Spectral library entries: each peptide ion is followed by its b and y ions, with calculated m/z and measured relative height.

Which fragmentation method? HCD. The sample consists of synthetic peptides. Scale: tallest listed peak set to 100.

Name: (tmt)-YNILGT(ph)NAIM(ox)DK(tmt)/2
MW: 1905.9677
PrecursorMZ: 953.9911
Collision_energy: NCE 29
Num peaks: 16
376.276 100 y1
393.234 24 b1
491.303 11 y2
507.276 31 b2
620.361 36 b3
638.338 13 y3
733.445 39 b4
751.422 8 y4
790.466 11 b5
822.459 7 y5
936.502 28 y6
1156.560 6 b8
1174.538 6 y8
1269.644 6 b9
1287.622 6 y9
1531.707 6 b11

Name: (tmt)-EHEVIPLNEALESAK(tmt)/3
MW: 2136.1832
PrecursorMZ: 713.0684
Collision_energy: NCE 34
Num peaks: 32
224.160 2 y2^2
248.639 2 b2^2
313.161 33 b3^2
359.213 6 b1
362.695 50 b4^2
376.276 55 y1
419.237 37 b5^2
447.313 50 y2
467.763 24 b6^2
496.272 9 b2
524.305 8 b7^2
534.345 91 y3
581.327 11 b8^2
625.314 24 b3
645.848 40 b9^2
650.869 6 y10^2
663.387 67 y4
681.367 18 b10^2
724.383 52 b4
737.909 1 b11^2
776.472 34 y5
837.467 100 b5
847.509 16 y6
934.520 1 b6
976.551 4 y7
1047.604 7 b7
1090.594 6 y8
1161.646 1 b8
1203.678 1 y9
1290.689 1 b9
1300.731 3 y10
1361.726 1 b10

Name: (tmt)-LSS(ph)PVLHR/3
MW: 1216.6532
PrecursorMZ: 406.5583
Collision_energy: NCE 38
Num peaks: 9
156.593 9 y2^2
175.119 76 y1
213.135 9 y3^2
312.178 50 y2
343.254 46 b1
425.262 100 y3
430.286 3 b2
524.330 30 y4
621.383 2 y5

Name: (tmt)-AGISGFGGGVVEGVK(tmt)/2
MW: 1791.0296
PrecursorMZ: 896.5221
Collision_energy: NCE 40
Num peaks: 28
301.207 46 b1
358.229 100 b2
376.276 84 y1
471.313 53 b3
475.344 17 y2
532.366 70 y3
558.345 33 b4
615.366 33 b5
661.408 34 y4
760.477 22 y5
762.435 20 b6
819.456 13 b7
859.545 4 y6
876.478 14 b8
916.567 6 y7
933.499 42 b9
973.588 6 y8
1030.609 11 y9
1032.568 26 b10
1131.636 11 b11
1177.678 3 y10
1234.699 5 y11
1260.679 9 b12
1317.700 6 b13
1321.731 7 y12
1416.768 3 b14
1434.815 2 y13
1491.837 3 y14

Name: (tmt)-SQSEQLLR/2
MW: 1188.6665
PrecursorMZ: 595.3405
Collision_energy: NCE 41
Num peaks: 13
175.119 100 y1
288.203 10 y2
317.202 15 b1
401.287 6 y3
445.261 24 b2
529.346 26 y4
532.293 27 b3
658.388 5 y5
661.335 66 b4
745.420 14 y6
789.394 90 b5
873.479 11 y7
902.478 27 b6

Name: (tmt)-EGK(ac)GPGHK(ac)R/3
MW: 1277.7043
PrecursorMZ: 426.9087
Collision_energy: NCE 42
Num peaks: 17
175.119 58 y1
241.645 33 y3^2
270.156 8 y4^2
293.674 5 b3^2
318.682 27 y5^2
322.184 4 b4^2
345.224 49 y2
347.193 8 y6^2
359.213 35 b1
416.234 31 b2
482.283 46 y3
539.305 100 y4
586.340 49 b3
636.358 41 y5
643.361 59 b4
693.379 34 y6
797.435 6 b6

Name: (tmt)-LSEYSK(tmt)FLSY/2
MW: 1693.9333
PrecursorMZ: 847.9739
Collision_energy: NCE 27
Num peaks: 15
269.113 2 y2
343.254 24 b1
430.286 7 b2
559.329 15 b3
583.845 19 b6^2
657.379 39 b7^2
713.921 100 b8^2
722.392 6 b4
757.437 66 b9^2
809.424 3 b5
886.524 3 y5
973.556 5 y6
1136.619 6 y7
1265.661 3 y8
1352.694 14 y9

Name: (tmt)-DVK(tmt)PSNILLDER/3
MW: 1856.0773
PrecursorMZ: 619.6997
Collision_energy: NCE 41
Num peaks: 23
175.119 28 y1
304.162 100 y2
345.197 18 b1
401.265 14 b3^2
419.188 2 y3
444.266 7 b2
449.792 2 b4^2
493.308 6 b5^2
532.273 3 y4
550.329 56 b6^2
606.871 29 b7^2
663.413 14 b8^2
707.417 4 y10^2
719.955 4 b9^2
756.951 8 y11^2
758.441 3 y6
777.469 19 b10^2
801.523 3 b3
841.990 4 b11^2
872.484 2 y7
959.516 2 y8
1056.568 17 y9
1099.651 2 b6

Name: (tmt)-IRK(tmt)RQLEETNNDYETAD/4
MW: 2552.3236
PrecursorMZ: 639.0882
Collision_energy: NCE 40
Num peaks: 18
134.045 10 y1
205.082 11 y2
306.130 1 y3
461.638 2 b7^3
504.652 4 b8^3
538.335 2 b9^3
576.349 15 b10^3
614.363 21 b11^3
652.706 100 b12^3
691.953 2 b7^2
707.060 5 b13^3
750.074 4 b14^3
756.475 1 b8^2
864.020 4 b10^2
921.042 3 b11^2
978.555 25 b12^2
1060.087 1 b13^2
1124.608 2 b14^2

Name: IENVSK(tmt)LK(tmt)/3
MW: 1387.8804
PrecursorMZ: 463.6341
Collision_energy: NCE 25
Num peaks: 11
243.134 21 b2
357.177 12 b3
376.276 14 y1
423.812 11 y3^2
450.771 2 b6^2
456.245 3 b4
467.328 68 y4^2
489.360 13 y2
516.863 19 y5^2
573.884 100 y6^2
638.405 32 y7^2

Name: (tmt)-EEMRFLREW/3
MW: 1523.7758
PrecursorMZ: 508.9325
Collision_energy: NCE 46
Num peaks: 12
205.097 13 y1
359.213 69 b1
388.202 44 b4^2
461.736 10 b5^2
488.255 100 b2
490.241 12 y3
518.278 8 b6^2
519.271 8 y7^2
583.792 4 y8^2
603.325 22 y4
619.296 23 b3
750.393 23 y5

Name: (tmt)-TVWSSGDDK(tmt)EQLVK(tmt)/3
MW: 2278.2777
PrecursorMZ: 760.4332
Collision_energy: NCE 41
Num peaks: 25
331.218 93 b1
376.276 100 y1
430.286 67 b2
475.344 41 y2
588.428 15 y3
601.897 64 y6^2
616.366 32 b3
659.411 35 y7^2
703.398 18 b4
716.487 17 y4
717.885 4 b9^2
745.435 6 y9^2
782.406 14 b10^2
788.951 12 y10^2
790.430 7 b5
832.467 33 y11^2
845.529 13 y5
846.436 23 b11^2
847.451 7 b6
902.978 12 b12^2
925.507 21 y12^2
952.512 7 b13^2
962.478 20 b7
975.041 9 y13^2
1077.505 27 b8